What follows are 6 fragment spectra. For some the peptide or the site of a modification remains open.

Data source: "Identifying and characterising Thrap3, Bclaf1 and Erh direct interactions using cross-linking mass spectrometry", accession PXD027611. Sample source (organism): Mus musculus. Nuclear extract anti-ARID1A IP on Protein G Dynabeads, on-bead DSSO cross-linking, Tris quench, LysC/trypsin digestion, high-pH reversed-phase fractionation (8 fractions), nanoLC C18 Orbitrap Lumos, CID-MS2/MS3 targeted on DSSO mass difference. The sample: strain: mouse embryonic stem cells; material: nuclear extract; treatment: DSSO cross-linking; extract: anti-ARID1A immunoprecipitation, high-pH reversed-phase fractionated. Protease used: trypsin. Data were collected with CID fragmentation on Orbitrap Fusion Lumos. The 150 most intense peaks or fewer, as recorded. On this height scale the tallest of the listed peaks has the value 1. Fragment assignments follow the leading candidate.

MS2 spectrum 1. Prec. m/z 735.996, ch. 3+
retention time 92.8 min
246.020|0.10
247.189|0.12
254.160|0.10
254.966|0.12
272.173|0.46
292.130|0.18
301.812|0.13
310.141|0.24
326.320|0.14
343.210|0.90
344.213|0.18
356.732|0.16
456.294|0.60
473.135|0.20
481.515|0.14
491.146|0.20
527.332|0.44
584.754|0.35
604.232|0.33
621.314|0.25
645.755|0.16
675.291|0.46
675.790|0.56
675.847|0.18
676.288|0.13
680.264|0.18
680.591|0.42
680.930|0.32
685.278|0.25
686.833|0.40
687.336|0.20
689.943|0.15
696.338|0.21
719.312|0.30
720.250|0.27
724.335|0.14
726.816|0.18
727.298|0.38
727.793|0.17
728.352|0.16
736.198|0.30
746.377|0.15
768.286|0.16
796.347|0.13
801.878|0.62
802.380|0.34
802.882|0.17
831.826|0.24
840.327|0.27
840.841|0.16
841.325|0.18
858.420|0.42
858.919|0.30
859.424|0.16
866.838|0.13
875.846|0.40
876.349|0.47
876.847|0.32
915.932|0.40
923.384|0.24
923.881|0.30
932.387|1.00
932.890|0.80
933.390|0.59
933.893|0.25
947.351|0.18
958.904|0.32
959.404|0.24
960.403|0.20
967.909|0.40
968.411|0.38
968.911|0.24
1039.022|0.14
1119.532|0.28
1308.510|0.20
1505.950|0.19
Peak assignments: y2 +PR 272.173, y3 +A 343.210, y4 +L 456.294, y5 +A 527.332, y12^2+ 621.314, y13^2+ +M 686.833, y15^2+ +ET 801.878, y16^2+ +L 858.420, y17^2+ +D 915.932, b4 491.146, b5 +L 604.232, b11 1308.510, y2-H2O 254.160, y14-H2O^2+ 728.352, b4-H2O 473.135, b8-H2O 947.351, y3 13C 344.213, y13^2+ 13C 687.336, y15^2+ 13C 802.380, y15^2+ 13C2 802.882, y16^2+ 13C 858.919, y16^2+ 13C2 859.424
Candidates:
#1 [Formyl]-MDTDLETMDLDQGGEALAPR (confidence 70%)
#2 MDT[Formyl]DLETMDLDQGGEALAPR (confidence 10%)
Positional isomers that this scan does not fully resolve.

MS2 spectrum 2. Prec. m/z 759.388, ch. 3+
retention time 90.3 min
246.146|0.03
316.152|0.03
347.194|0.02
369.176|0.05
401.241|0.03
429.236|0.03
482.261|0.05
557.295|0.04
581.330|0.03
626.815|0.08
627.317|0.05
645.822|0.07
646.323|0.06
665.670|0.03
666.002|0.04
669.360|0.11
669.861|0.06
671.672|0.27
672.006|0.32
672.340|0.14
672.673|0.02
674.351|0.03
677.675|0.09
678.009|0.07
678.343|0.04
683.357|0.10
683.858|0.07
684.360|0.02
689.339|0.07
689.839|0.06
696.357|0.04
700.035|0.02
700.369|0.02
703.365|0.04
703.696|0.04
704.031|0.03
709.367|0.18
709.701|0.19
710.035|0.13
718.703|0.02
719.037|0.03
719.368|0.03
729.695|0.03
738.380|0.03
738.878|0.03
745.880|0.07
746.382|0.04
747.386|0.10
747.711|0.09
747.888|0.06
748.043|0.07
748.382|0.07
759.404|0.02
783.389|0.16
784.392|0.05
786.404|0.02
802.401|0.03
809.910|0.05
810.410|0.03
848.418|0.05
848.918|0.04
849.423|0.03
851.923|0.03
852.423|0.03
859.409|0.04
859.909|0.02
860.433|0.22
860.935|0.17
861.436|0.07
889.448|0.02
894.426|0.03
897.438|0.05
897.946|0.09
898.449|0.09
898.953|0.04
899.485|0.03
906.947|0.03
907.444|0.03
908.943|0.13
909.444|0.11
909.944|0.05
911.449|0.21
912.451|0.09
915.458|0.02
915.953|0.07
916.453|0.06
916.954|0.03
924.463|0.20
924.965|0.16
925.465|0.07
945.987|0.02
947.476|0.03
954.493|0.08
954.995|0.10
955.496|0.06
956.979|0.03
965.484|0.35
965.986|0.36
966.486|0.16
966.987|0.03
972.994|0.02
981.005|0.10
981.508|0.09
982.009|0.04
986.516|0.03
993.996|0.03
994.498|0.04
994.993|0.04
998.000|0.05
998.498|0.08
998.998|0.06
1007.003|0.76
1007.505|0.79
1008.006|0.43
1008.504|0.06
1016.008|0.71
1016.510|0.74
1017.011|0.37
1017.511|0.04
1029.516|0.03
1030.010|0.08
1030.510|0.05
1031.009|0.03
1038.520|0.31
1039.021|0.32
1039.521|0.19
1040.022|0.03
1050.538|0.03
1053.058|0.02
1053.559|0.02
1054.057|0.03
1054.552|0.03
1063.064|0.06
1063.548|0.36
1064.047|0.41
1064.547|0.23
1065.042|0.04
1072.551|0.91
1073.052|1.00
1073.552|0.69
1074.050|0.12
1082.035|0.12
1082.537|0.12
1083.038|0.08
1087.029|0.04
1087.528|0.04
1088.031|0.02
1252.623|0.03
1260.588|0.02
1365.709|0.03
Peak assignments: y2 +IN 246.146, y3 +T 347.194, y6 +D[Cation:Na]VL 696.357, y7 +S 783.389, y8 +Q 911.449, y11^2+ +HEI 645.822, y12^2+ +S 689.339, y13^2+ +L 745.880, y14^2+ +Q 809.910, y15^2+ +T 860.433, y16^2+ +Q 924.463, y17^2+ +L 981.005, y18^2+ +D 1038.520, y19^2+ +S 1082.035, b3 +LSD 316.152, b4 +L 429.236, b5 +Q 557.295, b7 +TQ 786.404, b8 +L 899.485, b9 +S 986.516, b11 +HE 1252.623, b11^2+ 626.815, b12 +I 1365.709, b12^2+ 683.357, b13^2+ +Q 747.386, b15^2+ +SD[Cation:Na] 859.409, b16^2+ +V 908.943, b17^2+ +L 965.484, b18^2+ +T 1016.008, b19^2+ +I 1072.551, y8-NH3 894.426, y15-NH3^2+ 851.923, y16-H2O^2+ 915.458, y16-NH3^2+ 915.953, y18-H2O^2+ 1029.516, y18-NH3^2+ 1030.010, b12-H2O^2+ 674.351, b13-H2O^2+ 738.380, b17-NH3^2+ 956.979, b18-H2O^2+ 1007.003, b19-H2O^2+ 1063.548, a4 401.241, b11^2+ 13C 627.317, y11^2+ 13C 646.323, b12^2+ 13C 683.858, b12^2+ 13C2 684.360, y12^2+ 13C 689.839, b13-H2O^2+ 13C 738.878, y13^2+ 13C 746.382, b13^2+ 13C 747.888, y7 13C 784.392, y14^2+ 13C 810.410, y15-NH3^2+ 13C 852.423, b15^2+ 13C 859.909, y15^2+ 13C 860.935, y15^2+ 13C2 861.436, b16^2+ 13C 909.444, b16^2+ 13C2 909.944, y8 13C 912.451, y16-NH3^2+ 13C 916.453, y16-NH3^2+ 13C2 916.954, y16^2+ 13C 924.965, y16^2+ 13C2 925.465, b17^2+ 13C 965.986, b17^2+ 13C2 966.486, b17^2+ 13C3 966.987, y17^2+ 13C 981.508, y17^2+ 13C2 982.009, b18-H2O^2+ 13C 1007.505, b18-H2O^2+ 13C2 1008.006, b18-H2O^2+ 13C3 1008.504, b18^2+ 13C 1016.510, b18^2+ 13C2 1017.011, b18^2+ 13C3 1017.511, y18-NH3^2+ 13C 1030.510, y18-NH3^2+ 13C2 1031.009, y18^2+ 13C 1039.021, y18^2+ 13C2 1039.521, y18^2+ 13C3 1040.022, b19-H2O^2+ 13C 1064.047, b19-H2O^2+ 13C2 1064.547, b19-H2O^2+ 13C3 1065.042, b19^2+ 13C 1073.052, b19^2+ 13C2 1073.552, b19^2+ 13C3 1074.050, y19^2+ 13C 1082.537, y19^2+ 13C2 1083.038
Candidates:
#1 LSDLQTQLSHEIQSDVLTIN plus a sodium ion in place of a proton (+21.982 Da), site not determined (confidence 90%)

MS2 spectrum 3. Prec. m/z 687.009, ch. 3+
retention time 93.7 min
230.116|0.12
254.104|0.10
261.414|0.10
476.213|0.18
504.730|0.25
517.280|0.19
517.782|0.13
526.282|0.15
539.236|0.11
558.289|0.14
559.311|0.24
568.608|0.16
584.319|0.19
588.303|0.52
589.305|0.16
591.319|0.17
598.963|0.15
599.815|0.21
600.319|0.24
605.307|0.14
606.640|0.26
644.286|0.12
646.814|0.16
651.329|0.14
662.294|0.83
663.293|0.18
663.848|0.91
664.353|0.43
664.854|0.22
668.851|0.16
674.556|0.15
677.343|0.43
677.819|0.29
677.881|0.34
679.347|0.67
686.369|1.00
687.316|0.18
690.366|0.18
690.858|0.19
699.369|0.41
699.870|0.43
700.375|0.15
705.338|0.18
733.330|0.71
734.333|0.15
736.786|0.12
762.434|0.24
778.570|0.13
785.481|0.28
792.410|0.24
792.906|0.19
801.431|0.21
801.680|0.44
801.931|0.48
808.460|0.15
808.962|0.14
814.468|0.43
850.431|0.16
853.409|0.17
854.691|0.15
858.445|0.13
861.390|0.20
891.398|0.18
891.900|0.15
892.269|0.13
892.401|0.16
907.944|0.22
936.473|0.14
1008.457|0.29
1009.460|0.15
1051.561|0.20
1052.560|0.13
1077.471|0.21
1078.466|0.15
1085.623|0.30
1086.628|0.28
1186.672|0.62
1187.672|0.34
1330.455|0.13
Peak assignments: y4 476.213, y5 +W 662.294, y6 +A 733.330, y7 +Q 861.390, y8 +F 1008.457, y8^2+ 504.730, b10 1051.561, b10^2+ 526.282, b11^2+ +F 599.815, b12^2+ +Q 663.848, b13^2+ +A 699.369, b14^2+ +W 792.410, y5-H2O 644.286, b10-H2O^2+ 517.280, b13-H2O^2+ 690.366, b13-NH3^2+ 690.858, b10-H2O^2+ 13C 517.782, b11^2+ 13C 600.319, y5 13C 663.293, b12^2+ 13C 664.353, b12^2+ 13C2 664.854, b13^2+ 13C 699.870, b13^2+ 13C2 700.375, y6 13C 734.333, b14^2+ 13C 792.906, y8 13C 1009.460, b10 13C 1052.560
Candidates:
#1 FS[Dehydrated]DHVALLSVFQAWDDAR (confidence 15%)
#2 FSDHVALLS[Dehydrated]VFQAWDDAR (confidence 15%)
#3 FSD[Dehydrated]HVALLSVFQAWDDAR (confidence 10%)
Positional isomers that this scan does not fully resolve.

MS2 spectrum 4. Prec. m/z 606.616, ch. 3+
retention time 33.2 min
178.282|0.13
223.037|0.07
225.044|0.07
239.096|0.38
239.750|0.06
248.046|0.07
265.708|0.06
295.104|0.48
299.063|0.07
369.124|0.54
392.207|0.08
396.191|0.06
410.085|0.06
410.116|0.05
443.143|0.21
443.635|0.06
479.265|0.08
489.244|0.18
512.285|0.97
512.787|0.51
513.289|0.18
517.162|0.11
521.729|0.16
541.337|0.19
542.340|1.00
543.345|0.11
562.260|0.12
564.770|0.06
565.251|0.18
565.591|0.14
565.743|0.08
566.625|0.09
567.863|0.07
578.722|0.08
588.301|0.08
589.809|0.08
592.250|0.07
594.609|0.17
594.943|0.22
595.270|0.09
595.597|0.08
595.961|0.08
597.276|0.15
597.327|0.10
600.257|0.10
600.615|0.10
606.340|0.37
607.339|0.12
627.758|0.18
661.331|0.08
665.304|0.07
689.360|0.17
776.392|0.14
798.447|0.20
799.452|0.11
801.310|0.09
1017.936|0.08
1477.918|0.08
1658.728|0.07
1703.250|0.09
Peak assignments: y4 489.244, y6 +SI 689.360, y7 +S 776.392, b9^2+ 521.729, b10^2+ +S 565.251, b12^2+ +SI 665.304, precursor-H2O^3+ 600.615
Candidates:
#1 SIMHPSM[Oxidation]NQSSIAQDR (confidence 40%)
#2 SIM[Oxidation]HPSMNQSSIAQDR (confidence 15%)
Positional isomers that this scan does not fully resolve.

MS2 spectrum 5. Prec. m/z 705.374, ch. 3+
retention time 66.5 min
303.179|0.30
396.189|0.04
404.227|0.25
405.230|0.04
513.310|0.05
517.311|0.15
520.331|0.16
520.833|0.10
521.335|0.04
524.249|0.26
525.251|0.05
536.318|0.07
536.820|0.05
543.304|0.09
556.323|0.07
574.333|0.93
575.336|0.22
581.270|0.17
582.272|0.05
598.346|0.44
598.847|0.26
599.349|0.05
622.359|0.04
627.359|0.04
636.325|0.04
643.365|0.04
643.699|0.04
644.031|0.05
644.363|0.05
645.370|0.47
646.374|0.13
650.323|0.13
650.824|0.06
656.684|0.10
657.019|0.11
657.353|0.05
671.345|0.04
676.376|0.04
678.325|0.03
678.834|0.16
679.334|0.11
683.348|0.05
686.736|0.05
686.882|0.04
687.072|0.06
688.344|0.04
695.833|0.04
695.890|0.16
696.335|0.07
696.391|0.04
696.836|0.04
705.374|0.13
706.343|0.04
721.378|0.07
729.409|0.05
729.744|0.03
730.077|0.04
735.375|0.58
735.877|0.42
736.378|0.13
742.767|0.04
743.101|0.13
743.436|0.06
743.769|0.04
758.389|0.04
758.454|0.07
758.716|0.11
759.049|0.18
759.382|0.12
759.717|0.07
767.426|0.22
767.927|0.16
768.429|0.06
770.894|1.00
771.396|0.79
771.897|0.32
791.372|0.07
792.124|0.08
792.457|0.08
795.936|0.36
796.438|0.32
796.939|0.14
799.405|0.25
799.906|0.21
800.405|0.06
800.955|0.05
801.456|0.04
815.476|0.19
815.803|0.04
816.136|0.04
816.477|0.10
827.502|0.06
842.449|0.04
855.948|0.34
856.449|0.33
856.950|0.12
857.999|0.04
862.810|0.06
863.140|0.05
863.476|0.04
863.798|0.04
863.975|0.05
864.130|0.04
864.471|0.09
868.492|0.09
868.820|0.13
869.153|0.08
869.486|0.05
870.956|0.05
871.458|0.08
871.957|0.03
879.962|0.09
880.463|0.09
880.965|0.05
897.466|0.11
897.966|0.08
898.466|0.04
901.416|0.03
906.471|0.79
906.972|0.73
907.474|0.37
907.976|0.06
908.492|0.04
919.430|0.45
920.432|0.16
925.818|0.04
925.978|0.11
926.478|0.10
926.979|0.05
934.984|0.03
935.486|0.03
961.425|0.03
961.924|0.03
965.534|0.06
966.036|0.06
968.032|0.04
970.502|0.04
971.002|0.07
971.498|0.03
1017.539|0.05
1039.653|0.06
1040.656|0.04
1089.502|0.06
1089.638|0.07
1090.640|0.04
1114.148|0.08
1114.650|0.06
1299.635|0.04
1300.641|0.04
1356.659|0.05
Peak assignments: y3 +GAR 303.179, y4 +T 404.227, y5 +L 517.311, y6 +G 574.333, y7 +A 645.370, y8 +I 758.454, y9 +G 815.476, y11^2+ +PL 513.310, y13^2+ +P[Oxidation]G 598.346, y17^2+ 767.426, y18^2+ +G 795.936, b5 396.189, b6 +Q 524.249, b7 +G 581.270, b8 +P 678.325, b11 +PGS 919.430, b13 +P[Oxidation]G 1089.502, b15 +PL 1299.635, b16 +G 1356.659, y6-H2O 556.323, y7-H2O 627.359, b11-H2O 901.416, precursor^3+ 705.374, y4 13C 405.230, b6 13C 525.251, y6 13C 575.336, b7 13C 582.272, y13^2+ 13C 598.847, y13^2+ 13C2 599.349, y7 13C 646.374, y17^2+ 13C 767.927, y17^2+ 13C2 768.429, y18^2+ 13C 796.438, y18^2+ 13C2 796.939, y9 13C 816.477, b11 13C 920.432, b15 13C 1300.641
Candidates:
#1 GPP[Oxidation]GAQGPPGSP[Oxidation]GPLGIAGLTGAR (confidence 70%)

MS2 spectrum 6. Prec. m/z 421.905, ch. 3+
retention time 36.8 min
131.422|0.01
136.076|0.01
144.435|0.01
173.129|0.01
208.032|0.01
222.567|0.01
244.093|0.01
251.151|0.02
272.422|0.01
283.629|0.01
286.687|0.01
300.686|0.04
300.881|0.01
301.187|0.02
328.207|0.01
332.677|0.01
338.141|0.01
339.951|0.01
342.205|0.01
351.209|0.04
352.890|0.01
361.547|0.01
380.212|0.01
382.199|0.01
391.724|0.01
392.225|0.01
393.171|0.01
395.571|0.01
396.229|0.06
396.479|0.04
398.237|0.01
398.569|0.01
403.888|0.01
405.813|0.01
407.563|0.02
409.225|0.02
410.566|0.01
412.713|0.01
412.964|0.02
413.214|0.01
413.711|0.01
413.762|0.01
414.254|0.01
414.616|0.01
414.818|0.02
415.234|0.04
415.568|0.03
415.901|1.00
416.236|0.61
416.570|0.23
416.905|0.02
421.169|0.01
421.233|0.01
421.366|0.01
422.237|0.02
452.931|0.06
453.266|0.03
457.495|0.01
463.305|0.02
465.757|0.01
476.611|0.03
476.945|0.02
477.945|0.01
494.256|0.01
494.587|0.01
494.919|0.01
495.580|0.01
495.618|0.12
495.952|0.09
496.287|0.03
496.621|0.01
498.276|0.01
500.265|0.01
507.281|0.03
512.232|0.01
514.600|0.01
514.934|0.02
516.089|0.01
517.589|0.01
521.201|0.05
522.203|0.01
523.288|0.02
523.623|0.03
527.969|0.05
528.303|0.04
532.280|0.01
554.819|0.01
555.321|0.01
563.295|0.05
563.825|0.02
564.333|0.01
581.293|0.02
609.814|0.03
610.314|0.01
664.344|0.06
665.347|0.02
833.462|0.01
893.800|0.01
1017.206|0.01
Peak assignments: y5 563.295, y6 +T 664.344, y6^2+ 332.677, y9^2+ +LVH 507.281, y10^2+ +L 563.825, b2 +HL 251.151, b4 +LV 463.305, b5^2+ +H 300.686, b6^2+ +T 351.209, y9-H2O^2+ 498.276, y10-H2O^2+ 554.819, b6-H2O^2+ 342.205, precursor-H2O^3+ 415.901, Imm-Y 136.076, b5^2+ 13C 301.187, precursor-H2O^3+ 13C 416.236, precursor-H2O^3+ 13C2 416.570, precursor-H2O^3+ 13C3 416.905, y6 13C 665.347
Candidates:
#1 HLLVHTGARPY (confidence 98%)
Modified residues: none
Theoretical neutral mass: 1262.6884 Da
Protein: Zinc finger and SCAN domain-containing protein 10 (Zscan10, Q3URR7)
Residues: 744-754
Order not fixed by the main ion series: L3-V4, G7-Y11